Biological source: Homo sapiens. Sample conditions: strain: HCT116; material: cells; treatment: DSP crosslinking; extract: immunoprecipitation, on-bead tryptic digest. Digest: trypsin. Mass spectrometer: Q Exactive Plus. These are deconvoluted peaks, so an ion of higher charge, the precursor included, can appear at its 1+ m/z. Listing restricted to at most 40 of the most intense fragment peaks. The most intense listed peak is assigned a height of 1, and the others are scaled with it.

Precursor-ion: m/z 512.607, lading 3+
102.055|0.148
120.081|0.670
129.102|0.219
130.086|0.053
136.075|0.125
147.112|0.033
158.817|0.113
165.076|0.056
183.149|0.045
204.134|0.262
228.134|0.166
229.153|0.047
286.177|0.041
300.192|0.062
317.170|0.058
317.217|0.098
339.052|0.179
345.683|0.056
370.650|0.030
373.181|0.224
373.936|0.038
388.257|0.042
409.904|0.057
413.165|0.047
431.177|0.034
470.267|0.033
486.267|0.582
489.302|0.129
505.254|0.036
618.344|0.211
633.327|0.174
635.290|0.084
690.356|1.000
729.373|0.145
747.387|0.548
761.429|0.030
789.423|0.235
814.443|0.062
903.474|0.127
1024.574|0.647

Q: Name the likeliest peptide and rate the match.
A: RTDIFGVEETAIGK
Certainty: very high

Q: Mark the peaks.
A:
| m/z | ion |
|---|---|
| 102.055 | imm(E) |
| 120.081 | imm(F) |
| 129.102 | y1-H2O |
| 130.086 | y1-NH3 |
| 147.112 | y1 |
| 204.134 | y2 |
| 286.177 | int. TAI |
| 300.192 | y3-NH3 |
| 317.170 | b5++ |
| 317.217 | y3 |
| 345.683 | b6++ |
| 373.181 | b3 |
| 388.257 | y4 |
| 431.177 | int. EETA |
| 486.267 | b4 |
| 489.302 | y5 |
| 618.344 | y6 |
| 633.327 | b5 |
| 690.356 | b6 |
| 729.373 | y7-H2O |
| 747.387 | y7 |
| 761.429 | a7 |
| 789.423 | b7 |
| 903.474 | y9 |

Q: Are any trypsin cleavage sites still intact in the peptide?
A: The count is 1, after R1.

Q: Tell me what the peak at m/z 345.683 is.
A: m/z 345.683 is due to b6++, that is, the first 6 residues (RTDIFG), charge 2+.

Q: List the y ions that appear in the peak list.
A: y1, y2, y3, y4, y5, y6, y7 and y9.